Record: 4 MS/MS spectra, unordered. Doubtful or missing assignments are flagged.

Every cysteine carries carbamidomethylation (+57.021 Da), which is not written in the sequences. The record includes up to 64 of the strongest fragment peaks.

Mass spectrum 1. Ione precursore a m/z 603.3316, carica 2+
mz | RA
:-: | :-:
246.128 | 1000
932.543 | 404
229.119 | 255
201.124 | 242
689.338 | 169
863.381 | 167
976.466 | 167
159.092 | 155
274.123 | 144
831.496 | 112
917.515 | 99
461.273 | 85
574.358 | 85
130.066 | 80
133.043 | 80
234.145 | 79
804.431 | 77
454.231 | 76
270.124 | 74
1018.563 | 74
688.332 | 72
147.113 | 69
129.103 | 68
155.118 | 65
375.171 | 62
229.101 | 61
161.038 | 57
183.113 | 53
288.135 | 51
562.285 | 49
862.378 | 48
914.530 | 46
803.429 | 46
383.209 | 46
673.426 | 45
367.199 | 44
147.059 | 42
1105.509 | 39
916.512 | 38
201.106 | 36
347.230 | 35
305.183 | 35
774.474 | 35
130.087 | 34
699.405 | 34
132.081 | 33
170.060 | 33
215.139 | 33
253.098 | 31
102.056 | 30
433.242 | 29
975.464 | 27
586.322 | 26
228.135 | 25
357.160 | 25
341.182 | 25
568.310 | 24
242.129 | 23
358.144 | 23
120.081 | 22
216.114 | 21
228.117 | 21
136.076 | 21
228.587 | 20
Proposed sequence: CITGTVLNISK
Match confidence: confident, 99%
Formula: C51H92N14O17S
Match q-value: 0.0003
Organism: Mus musculus
Interpreted peaks:
  129.103 y1-18
  130.087 y1-17
  133.043 a1
  147.113 y1
  183.113 int TV-18
  201.124 int TV
  215.139 int IT
  228.135 int LN
  234.145 y2
  246.128 a2
  274.123 b2
  347.230 y3
  357.160 b3-18
  375.171 b3
  461.273 y4
  574.358 y5
  673.426 y6
  774.474 y7
  831.496 y8
  914.530 y9-18
  932.543 y9

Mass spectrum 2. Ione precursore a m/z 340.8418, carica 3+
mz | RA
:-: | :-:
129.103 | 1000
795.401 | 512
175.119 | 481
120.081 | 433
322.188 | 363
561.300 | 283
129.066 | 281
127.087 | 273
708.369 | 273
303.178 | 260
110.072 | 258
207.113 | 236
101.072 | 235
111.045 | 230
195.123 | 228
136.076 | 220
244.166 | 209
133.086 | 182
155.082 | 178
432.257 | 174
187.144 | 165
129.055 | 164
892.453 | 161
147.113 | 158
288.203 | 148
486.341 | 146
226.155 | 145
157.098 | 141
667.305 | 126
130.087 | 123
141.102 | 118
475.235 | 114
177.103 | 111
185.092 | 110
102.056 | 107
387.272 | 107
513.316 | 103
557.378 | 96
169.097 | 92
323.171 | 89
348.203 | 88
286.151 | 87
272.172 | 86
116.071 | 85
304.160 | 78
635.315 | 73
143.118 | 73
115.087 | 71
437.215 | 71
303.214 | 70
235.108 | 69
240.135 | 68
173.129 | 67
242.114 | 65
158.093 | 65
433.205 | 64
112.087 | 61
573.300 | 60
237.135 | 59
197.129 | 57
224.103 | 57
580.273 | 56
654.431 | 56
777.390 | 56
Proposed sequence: AGPSFEERK
Match confidence: confident, 99%
Formula: C44H69N13O15
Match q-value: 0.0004
Organism: Mus musculus
Interpreted peaks:
  101.072 a2
  102.056 E immonium
  112.087 R-17 immonium
  120.081 F immonium
  129.066 b2
  129.103 y1-18
  130.087 y1-17
  147.113 y1
  224.103 int GPS-18
  242.114 int GPS
  303.214 y2
  432.257 y3
  561.300 y4
  708.369 y5
  777.390 y6-18
  795.401 y6
  892.453 y7

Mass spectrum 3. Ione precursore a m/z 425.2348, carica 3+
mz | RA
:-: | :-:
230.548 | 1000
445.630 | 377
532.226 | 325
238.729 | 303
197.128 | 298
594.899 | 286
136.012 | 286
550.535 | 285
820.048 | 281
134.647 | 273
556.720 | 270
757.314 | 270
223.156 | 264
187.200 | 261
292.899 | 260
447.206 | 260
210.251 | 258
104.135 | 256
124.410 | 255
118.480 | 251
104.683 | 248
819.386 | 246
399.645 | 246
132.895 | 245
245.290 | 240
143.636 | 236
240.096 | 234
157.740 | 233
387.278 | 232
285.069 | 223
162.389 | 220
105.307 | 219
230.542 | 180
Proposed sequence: [-17.0265]-QQKYEINVLR
Match confidence: tentative, 60%
Interpreted peaks:
  240.096 b2
  387.278 y3

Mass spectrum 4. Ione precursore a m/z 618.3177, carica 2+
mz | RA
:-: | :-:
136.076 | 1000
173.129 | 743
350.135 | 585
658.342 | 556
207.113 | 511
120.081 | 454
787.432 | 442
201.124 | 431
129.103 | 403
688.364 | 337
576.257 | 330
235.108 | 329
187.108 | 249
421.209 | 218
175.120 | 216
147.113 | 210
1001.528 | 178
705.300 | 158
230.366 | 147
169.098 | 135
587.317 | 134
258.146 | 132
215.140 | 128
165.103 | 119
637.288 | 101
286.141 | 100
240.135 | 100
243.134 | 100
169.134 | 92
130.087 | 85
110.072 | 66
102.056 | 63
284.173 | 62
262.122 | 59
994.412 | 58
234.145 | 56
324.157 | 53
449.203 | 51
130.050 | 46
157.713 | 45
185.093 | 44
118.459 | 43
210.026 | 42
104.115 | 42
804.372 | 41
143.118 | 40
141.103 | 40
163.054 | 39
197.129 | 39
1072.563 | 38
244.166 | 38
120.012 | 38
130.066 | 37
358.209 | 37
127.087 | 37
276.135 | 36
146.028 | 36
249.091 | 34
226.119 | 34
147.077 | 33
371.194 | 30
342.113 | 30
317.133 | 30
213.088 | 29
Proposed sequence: YADVVTTTTHK
Match confidence: confident, 99%
Formula: C54H86N14O19
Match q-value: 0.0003
Organism: Mus musculus
Interpreted peaks:
  110.072 H immonium
  129.103 y1-18
  130.087 y1-17
  136.076 Y immonium
  147.113 y1
  207.113 a2
  235.108 b2
  284.173 y2
  286.141 int ADV
  350.135 b3
  421.209 a4
  449.203 b4
  587.317 y5
  688.364 y6
  787.432 y7
  1001.528 y9
  1072.563 y10

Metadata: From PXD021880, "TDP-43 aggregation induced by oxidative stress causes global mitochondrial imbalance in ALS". Material from Mus musculus was analysed. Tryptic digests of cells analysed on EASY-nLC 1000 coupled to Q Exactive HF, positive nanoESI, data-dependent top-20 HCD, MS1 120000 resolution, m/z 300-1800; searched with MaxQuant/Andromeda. Digested with trypsin. Acquisition was done on Q Exactive HF. These are deconvoluted peaks, so an ion of higher charge, the precursor included, can appear at its 1+ m/z.